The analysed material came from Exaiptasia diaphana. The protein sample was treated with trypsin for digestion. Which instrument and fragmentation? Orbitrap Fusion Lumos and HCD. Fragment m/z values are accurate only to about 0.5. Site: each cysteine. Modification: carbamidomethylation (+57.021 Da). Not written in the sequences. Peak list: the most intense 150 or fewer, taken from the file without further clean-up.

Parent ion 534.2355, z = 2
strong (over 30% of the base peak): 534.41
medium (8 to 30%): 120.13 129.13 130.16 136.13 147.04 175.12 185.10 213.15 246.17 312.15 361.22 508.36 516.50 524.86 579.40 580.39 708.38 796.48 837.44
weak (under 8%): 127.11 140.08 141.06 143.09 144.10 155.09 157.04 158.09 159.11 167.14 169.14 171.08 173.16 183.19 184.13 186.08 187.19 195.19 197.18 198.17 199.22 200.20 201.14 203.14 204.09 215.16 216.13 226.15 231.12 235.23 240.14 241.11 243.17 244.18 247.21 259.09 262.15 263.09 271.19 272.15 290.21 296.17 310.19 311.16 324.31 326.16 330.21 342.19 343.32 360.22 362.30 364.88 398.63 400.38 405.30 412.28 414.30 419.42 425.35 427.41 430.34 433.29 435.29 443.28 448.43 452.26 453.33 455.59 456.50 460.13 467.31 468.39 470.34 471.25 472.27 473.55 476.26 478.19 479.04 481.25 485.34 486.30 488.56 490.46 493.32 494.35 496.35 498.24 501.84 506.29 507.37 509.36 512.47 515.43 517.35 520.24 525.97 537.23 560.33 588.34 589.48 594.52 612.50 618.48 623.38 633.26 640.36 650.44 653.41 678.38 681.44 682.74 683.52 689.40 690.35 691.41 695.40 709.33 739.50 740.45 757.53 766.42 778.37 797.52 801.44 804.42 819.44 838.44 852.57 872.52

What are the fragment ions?
175.12 y1 +R, 246.17 y2 +A, 361.22 y3 +D, 508.36 y4 +F, 579.40 y5 +A, 708.38 y6 +E, 837.44 y7 +E, 231.12 b2 +ET, 360.22 b3 +E, 560.33 b5 +EA, 213.15 b2-H2O, 342.19 b3-H2O, 471.25 b4-H2O, 203.14 a2, 120.13 immonium F, 362.30 y3 isotope, 509.36 y4 isotope, 580.39 y5 isotope, 709.33 y6 isotope, 838.44 y7 isotope

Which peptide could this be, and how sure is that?
ETEEAFDAR (0.99)

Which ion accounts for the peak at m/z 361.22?
Ion y3 is the peak at m/z 361.22: the last 3 residues (DAR), charge 1+.

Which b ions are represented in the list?
b2, b3 and b5.